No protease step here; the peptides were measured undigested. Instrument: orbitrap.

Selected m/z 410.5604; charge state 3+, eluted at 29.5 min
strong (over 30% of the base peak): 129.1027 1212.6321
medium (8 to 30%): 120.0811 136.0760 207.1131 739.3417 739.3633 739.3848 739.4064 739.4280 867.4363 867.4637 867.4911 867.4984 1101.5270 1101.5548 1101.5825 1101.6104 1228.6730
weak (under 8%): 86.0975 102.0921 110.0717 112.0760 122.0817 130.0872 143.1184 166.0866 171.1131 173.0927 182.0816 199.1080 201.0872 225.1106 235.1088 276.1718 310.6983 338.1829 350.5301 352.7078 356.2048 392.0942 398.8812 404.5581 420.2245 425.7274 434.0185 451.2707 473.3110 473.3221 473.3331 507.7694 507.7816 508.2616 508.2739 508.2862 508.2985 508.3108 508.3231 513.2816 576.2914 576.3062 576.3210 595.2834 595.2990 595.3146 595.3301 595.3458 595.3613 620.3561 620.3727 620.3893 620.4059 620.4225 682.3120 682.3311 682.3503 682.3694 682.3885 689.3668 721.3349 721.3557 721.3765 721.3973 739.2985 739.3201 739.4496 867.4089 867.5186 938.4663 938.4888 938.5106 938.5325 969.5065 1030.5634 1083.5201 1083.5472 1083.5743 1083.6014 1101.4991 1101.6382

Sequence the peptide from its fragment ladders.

The precursor appears at m/z 410.5604 with charge 3+; its neutral mass is 1228.659 Da.

y-ion series, C-terminus onward, starting at 19.018 (water plus a proton):
y1 182.0816: +163.0638 = Y
y2 338.1829: +156.1013 = R
y3 451.2707: +113.0878 = L/I
y4 508.2862: +57.0155 = G
y5 595.3146: +87.0284 = S
y6 682.3503: +87.0357 = S
y7 739.3633: +57.0130 = G
y8 867.4637: +128.1004 = K
y10 1101.5825: +234.1188 = possibly A + Y, or F + S, or H + P (order not shown)
Taking the last y ion from MH+ leaves 128.08 = K

Result: K(234.1188 Da)KGSSGLRY, incomplete where a mass is shown. L is written for L/I.

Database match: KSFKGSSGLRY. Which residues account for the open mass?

234.1188: SF, 234.100 by calculation
Whole peptide: calculated 1228.656 Da, measured 1228.659.

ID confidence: firm, 99%
Peak assignments: {"y1": 182.0816, "y2": 338.1829, "y3": 451.2707, "y4": 508.2862, "y5": 595.3146, "y6": 682.3503, "y7": 739.3633, "y8": 867.4637, "y9²⁺": 507.7694, "y10": 1101.5825, "y7-H2O": 721.3557, "y8-NH3²⁺": 425.7274, "y10-H2O": 1083.5472, "b2-NH3": 199.1080, "b10-H2O": 1030.5634, "p-H2O³⁺": 404.5581, "Imm-L/I": 86.0975, "Imm-F": 120.0811, "Imm-Y": 136.0760}